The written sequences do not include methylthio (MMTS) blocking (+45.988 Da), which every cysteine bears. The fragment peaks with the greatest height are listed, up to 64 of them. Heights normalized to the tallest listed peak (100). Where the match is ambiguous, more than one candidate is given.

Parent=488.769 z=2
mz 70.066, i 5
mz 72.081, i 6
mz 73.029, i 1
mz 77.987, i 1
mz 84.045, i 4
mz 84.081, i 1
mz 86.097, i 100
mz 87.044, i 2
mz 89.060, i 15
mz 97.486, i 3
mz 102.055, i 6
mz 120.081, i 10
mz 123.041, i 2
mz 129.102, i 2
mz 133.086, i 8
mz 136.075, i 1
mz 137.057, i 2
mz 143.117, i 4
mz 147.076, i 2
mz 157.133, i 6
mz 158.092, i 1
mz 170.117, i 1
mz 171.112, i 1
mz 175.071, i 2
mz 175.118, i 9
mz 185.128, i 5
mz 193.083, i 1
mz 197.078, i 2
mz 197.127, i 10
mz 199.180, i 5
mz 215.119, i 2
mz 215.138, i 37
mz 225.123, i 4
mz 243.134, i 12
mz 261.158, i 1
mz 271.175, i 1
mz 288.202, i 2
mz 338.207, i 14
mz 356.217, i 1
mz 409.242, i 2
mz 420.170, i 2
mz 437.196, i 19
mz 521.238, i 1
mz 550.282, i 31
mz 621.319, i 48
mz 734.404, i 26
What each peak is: 86.097 immonium L/I; 621.319 y5; 215.138 a2; 550.282 y4; 734.404 y6; 437.196 y3; 338.207 b3-H2O; 243.134 b2; 175.118 y1; 157.133 internal LA-CO; 102.055 a1; 185.128 internal LA; 84.045 immonium E-H2O; 225.123 b2-H2O; 409.242 b4-H2O; 420.170 y3-NH3; 288.202 y2; 271.175 y2-NH3; 356.217 b3; 158.092 y1-NH3
Peptide: ELLAICLR [very strong, 99%]
Modifications: only the fixed ones | Formula: C42H77N11O11S2 | Explained intensity: 78% | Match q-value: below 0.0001 | From protein: 60S ribosomal export protein NMD3 (NMD3, P38861) | Species: Saccharomyces cerevisiae | Stretches of unproven order: E1-L2

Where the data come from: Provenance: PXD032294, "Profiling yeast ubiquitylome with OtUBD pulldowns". Source species: Saccharomyces cerevisiae. The protein sample was treated with trypsin for digestion. Instrument used: Q Exactive.